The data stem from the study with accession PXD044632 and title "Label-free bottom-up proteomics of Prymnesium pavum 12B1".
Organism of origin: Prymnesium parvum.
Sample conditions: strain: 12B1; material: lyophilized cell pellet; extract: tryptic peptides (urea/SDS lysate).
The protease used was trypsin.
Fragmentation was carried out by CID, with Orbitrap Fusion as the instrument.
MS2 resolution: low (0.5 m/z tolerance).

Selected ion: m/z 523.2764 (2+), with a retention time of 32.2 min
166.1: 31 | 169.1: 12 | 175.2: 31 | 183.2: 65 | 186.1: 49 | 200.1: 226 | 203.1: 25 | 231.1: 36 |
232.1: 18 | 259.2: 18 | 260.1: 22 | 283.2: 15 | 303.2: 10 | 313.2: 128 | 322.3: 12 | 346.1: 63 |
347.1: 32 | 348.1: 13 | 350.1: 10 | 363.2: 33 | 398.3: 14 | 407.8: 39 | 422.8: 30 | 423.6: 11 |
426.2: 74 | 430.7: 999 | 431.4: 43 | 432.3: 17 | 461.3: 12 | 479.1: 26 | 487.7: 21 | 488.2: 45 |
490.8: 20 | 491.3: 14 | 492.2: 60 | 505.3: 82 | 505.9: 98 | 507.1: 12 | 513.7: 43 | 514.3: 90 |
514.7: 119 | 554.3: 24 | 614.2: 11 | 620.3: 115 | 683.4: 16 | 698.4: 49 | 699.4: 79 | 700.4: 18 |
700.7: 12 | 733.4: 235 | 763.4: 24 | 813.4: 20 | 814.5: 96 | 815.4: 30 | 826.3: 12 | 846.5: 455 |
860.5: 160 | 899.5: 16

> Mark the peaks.
ion	m/z
b(2)-NH3	183.2
b(2)	200.1
b(3)	313.2
y(3)-NH3	346.1
y(3)	363.2
b(4)	426.2
y(4)	492.2
p-H2O++	514.3
b(5)	554.3
y(5)	620.3
b(6)	683.4
y(6)	733.4
y(7)	846.5
b(8)	899.5

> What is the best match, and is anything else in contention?
AQLLQESEK 99%

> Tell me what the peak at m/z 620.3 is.
What appears at m/z 620.3 is y(5), namely the last 5 residues (QESEK), charge 1+.